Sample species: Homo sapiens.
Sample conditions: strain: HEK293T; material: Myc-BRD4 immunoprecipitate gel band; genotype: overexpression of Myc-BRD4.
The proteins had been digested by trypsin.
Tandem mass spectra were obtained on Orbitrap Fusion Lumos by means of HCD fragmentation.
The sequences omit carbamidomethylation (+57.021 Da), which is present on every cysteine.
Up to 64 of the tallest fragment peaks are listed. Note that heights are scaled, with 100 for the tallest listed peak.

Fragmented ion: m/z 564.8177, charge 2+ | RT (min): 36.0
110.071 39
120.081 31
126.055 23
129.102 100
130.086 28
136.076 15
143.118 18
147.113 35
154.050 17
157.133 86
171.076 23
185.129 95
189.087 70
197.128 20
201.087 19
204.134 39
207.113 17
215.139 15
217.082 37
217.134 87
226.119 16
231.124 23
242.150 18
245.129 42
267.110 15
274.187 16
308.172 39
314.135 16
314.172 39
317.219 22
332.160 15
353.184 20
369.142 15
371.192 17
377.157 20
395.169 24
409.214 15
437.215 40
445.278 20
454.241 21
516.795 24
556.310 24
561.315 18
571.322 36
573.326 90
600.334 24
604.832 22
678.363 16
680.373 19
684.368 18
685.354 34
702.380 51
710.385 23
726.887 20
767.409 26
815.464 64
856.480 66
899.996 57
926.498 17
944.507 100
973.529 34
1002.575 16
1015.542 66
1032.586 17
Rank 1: unassigned
Precursor neutral mass: 1127.621 Da